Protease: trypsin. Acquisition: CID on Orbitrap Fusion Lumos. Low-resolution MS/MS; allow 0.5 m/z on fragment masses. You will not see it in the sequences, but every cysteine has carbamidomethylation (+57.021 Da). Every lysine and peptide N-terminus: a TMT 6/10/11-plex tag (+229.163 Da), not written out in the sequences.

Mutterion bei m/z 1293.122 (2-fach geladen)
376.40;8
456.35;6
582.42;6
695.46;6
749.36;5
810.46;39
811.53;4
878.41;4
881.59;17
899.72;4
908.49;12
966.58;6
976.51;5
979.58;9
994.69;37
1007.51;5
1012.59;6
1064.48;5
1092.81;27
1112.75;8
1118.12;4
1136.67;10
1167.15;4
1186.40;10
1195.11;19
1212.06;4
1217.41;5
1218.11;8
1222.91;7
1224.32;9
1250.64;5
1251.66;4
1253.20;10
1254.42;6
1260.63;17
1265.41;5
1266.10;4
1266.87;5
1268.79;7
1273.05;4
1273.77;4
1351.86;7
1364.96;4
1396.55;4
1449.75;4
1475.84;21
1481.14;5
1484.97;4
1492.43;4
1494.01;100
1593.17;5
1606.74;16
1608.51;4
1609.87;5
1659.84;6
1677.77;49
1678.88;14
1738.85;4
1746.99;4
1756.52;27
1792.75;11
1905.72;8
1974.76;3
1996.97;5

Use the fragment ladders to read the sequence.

Precursor: m/z 1293.122; charge: 2+; neutral mass: 2584.229 Da.

For the y series, read from the C-terminus and start from water plus a proton (19.018):
y1 376.40: +357.38 = K(+229.16)
y(n) 749.36: +372.96 = an unresolved gap
y(n) 878.41: +129.05 = E
y(n) 1007.51: +129.10 = E
y(n) 1136.67: +129.16 = E
y(n) 1265.41: +128.74 = E
y(n) 1396.55: +131.14 = M
y(n) 1494.01: +97.46 = P
y(n) 1606.74: +112.73 = L/I
y(n) 1677.77: +71.03 = A
y(n) 1792.75: +114.98 = D
y(n) 1905.72: +112.97 = L/I
Delta mass, final y ion to intact peptide (MH+): 679.52 = an unresolved gap

b ladder, read from the N-terminal end, beginning with a proton (1.007):
b2 456.35: +455.34 = a gap, perhaps E + P, or L/I + L/I, after taking off the terminal +229.16
b(n) 908.49: +452.14 = an unresolved gap
b(n) 979.58: +71.09 = A
b(n) 1092.81: +113.23 = L/I
b(n) 1449.75: +356.94 = a mass that would fit K(+229.16)

Between the cleavages of b 456.35 and y 1905.72, by the precursor mass: 224.17 = a gap, perhaps H + S

Combined: <455.34><224.17>LDALPMEEEE<372.96>K. These steps give only the mass of each gap. L is written for L/I.

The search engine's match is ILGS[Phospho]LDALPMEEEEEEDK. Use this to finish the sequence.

Gap 455.34 -> [TMT6plex]-IL (455.331)
Gap 224.17 -> GS[Phospho] (224.020)
Gap 372.96 -> EED (373.112)
The whole peptide comes to 2584.227 Da, against 2584.229 measured.

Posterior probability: 0.99
Peak labels: y10 at 1494.01, y12 at 1677.77, b6-H3PO4 at 810.46, b8-H3PO4 at 994.69, b8 at 1092.81, y10-H2O at 1475.84, b7-H3PO4 at 881.59, y11 at 1606.74, y12 isotope at 1678.88, b6 at 908.49, y13 at 1792.75, y7 at 1136.67, b7 at 979.58, y14 at 1905.72, y1 at 376.40, b11-H3PO4 at 1351.86, b10-H3PO4 at 1222.91, b5-H3PO4 at 695.46, b4-H3PO4 at 582.42, y12-H2O at 1659.84, b2 at 456.35, y8 at 1265.41, b13-H3PO4 at 1609.87, y6 at 1007.51, b16-H3PO4 at 1996.97, y4 at 749.36, y9 at 1396.55, b14-H3PO4 at 1738.85, b6-H3PO4 isotope at 811.53, y5 at 878.41, b11 at 1449.75, y15-H3PO4 at 1974.76